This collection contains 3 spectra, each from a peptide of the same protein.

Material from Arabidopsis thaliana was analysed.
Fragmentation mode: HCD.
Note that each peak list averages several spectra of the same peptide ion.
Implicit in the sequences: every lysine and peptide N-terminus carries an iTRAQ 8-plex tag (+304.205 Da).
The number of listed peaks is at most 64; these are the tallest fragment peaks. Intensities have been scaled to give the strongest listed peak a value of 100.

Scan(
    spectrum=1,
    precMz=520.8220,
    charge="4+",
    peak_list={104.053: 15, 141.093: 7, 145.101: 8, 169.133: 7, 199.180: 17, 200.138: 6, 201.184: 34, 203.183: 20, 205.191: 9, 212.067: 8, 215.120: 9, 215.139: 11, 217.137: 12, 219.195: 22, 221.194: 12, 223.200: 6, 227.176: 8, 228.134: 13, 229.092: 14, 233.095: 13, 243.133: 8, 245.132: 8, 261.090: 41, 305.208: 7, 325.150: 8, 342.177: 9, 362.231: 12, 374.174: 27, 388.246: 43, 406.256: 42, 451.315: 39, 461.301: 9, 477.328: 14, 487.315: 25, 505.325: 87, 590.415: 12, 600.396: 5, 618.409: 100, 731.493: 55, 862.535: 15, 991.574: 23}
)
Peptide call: TVLIMELINNIAK
Match probability: 99%
Other contenders: none close
Marked peaks: 104.053 M immonium, 199.180 int. LI-CO, 200.138 int. IN-CO, 215.139 int. EL-CO, 217.137 int. IM-CO, 227.176 int. LI, 228.134 int. IN, 229.092 int. NN, 233.095 int. ME-CO, 243.133 int. EL, 245.132 int. IM, 261.090 int. ME, 305.208 cleaved tag, 342.177 int. INN, 374.174 int. IME, 406.256 b1, 451.315 y1, 477.328 a2, 487.315 b2-H2O, 505.325 b2, 590.415 a3, 600.396 b3-H2O, 618.409 b3, 731.493 b4, 862.535 b5, 991.574 b6

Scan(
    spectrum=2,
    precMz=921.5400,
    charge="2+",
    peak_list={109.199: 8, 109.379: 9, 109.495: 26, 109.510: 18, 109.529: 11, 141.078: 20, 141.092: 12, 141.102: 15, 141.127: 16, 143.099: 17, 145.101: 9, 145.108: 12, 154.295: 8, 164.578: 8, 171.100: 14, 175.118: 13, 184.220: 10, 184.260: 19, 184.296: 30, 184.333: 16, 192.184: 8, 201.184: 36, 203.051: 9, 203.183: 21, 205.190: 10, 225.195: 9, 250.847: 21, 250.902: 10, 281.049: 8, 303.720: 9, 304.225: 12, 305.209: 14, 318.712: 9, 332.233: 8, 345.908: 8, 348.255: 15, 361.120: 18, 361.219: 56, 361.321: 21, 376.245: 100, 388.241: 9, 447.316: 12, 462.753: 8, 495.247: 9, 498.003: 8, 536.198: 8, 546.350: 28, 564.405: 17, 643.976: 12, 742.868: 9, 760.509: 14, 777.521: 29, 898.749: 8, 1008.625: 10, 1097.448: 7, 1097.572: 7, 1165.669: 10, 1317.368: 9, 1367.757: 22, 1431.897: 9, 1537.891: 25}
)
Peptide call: AVAMSATEGLKR
Match probability: 99%
Other contenders: none close
Marked peaks: 175.118 y1, 305.209 cleaved tag, 348.255 a1, 376.245 b1, 447.316 a2, 546.350 b3, 760.509 y4-NH3, 777.521 y4, 1165.669 y8, 1367.757 y10

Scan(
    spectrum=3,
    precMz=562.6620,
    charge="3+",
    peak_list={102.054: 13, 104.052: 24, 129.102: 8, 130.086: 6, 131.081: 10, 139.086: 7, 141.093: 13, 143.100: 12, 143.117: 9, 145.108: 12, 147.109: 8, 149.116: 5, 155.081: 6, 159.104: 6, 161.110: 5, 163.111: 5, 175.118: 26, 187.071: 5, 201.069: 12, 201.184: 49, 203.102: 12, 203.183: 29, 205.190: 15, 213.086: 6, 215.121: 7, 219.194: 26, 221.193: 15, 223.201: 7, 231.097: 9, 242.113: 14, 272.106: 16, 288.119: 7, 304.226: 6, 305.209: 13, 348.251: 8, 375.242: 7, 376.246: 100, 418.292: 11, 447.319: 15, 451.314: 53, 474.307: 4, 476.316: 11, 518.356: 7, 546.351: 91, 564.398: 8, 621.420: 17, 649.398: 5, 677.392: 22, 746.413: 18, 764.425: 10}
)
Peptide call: AVAMSATEGLK
Match probability: 99%
Other contenders: none close
Marked peaks: 102.054 E immonium, 104.052 M immonium, 187.071 int. EG, 203.102 int. TE-CO, 213.086 int. TE-H2O, 231.097 int. TE, 288.119 int. TEG, 305.209 cleaved tag, 348.251 a1, 376.246 b1, 447.319 a2, 451.314 y1, 518.356 a3, 546.351 b3, 564.398 y2, 621.420 y3, 649.398 a4, 677.392 b4, 746.413 b5-H2O, 764.425 b5

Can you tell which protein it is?
ATP synthase subunit beta, chloroplastic (atpB, P19366).

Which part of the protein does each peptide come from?
AVAMSATEGLK (76-86), AVAMSATEGLKR (76-87), TVLIMELINNIAK (179-191).

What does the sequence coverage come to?
Residue count: 25 covered of 498 total (5%).